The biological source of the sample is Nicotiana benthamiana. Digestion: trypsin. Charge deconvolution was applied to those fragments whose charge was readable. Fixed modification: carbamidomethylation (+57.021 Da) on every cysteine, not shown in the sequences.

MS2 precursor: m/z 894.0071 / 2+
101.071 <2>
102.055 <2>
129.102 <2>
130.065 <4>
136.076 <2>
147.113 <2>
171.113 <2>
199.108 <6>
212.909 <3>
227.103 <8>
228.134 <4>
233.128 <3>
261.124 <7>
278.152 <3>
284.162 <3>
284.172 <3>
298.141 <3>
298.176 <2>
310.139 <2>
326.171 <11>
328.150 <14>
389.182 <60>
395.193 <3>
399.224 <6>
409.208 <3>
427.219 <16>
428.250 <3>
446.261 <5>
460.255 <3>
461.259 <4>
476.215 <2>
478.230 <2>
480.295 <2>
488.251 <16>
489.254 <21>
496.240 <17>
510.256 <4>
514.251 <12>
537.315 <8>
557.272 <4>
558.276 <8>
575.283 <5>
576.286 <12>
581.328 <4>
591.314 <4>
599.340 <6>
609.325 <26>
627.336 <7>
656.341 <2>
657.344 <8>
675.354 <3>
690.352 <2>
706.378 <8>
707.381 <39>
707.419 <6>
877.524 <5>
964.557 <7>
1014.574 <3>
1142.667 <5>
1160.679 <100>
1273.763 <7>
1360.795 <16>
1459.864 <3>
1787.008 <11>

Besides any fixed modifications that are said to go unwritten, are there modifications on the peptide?
No modification to report.

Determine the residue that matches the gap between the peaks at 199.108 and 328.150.
A gap of 129.042 fits glutamate (E), residue mass 129.043.

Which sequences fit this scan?
TPEVSIPVSGIGIGPVHK
Assignment confidence: confident, 99%

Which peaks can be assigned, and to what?
y1 = 147.113, y2 = 284.172, y4 = 480.295, y5 = 537.315, y7 = 707.419, y9 = 877.524, y10 = 964.557, y12 = 1160.679, y13 = 1273.763, y14 = 1360.795, y15 = 1459.864, b2 = 199.108, b3 = 328.150, b4 = 427.219, b5 = 514.251, b6 = 627.336, y1-H2O = 129.102, y12-H2O = 1142.667, b3-H2O = 310.139, b4-H2O = 409.208, b5-H2O = 496.240, b6-H2O = 609.325, b7-H2O = 706.378, a2 = 171.113, a4 = 399.224, a6 = 599.340, precursor = 1787.008, int PE = 227.103, int GIG = 228.134, int PVS = 284.162, int SIP = 298.176, int PEV = 326.171, immonium E = 102.055